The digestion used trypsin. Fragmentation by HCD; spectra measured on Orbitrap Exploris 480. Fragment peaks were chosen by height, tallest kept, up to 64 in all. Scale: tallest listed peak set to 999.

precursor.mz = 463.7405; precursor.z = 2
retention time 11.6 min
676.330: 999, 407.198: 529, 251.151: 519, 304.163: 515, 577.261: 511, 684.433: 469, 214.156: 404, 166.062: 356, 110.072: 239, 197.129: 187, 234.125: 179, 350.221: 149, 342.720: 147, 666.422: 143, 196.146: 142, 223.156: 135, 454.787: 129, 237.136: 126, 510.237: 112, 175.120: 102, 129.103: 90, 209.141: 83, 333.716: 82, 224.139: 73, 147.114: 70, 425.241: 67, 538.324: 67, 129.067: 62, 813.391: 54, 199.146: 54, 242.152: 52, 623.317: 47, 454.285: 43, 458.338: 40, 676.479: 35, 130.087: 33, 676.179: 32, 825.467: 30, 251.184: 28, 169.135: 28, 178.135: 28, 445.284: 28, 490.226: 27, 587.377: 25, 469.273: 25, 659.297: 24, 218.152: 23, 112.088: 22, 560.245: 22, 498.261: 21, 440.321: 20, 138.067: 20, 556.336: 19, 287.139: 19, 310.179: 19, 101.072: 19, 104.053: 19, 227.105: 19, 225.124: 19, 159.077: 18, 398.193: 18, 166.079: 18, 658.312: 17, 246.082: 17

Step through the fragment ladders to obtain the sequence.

Since the precursor at m/z 463.7405 has charge 2+, its neutral mass is 925.466 Da.

y ions in order from the C-terminus, measured from water plus a proton (19.018):
y1 175.120: +156.102 = R
y2 304.163: +129.043 = E
y(n) 490.226: +186.063 = tentatively W, or A + D, or E + G, order unknown
y(n) 577.261: +87.035 = S
y(n) 676.330: +99.069 = V
y(n) 813.391: +137.061 = H
From the final y ion to the full peptide (MH+): 113.08 = L/I

The b series is read from the N-terminus and starts from a proton (1.007):
b2 251.151: +250.144 = tentatively H + L/I, order unknown
b3 350.221: +99.070 = V
b(n) 623.317: +273.096 = tentatively S + W, order unknown
From the last b ion to the whole peptide (MH+, less water): 285.15 = tentatively E + R, or V + W, order unknown

These steps get as far as LHVS{186.063}ER, leaving the gaps open. Leu and Ile weigh the same, so both are written L.

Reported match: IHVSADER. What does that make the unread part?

AD weighs 186.064, for the gap of 186.063.
The whole peptide comes to 925.462 Da, against 925.466 measured.

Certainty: 0.99
Fragment ions:
immonium H: 110.072
immonium R-17: 112.088
int SA: 159.077
y1: 175.120
int HV-28: 209.141
a2: 223.156
int HV: 237.136
b2: 251.151
y2-17: 287.139
y2: 304.163
b3: 350.221
y7-18^2+: 398.193
y7^2+: 407.198
y4: 490.226
y5: 577.261
b6: 623.317
y6-18: 658.312
y6-17: 659.297
y6: 676.330
y7: 813.391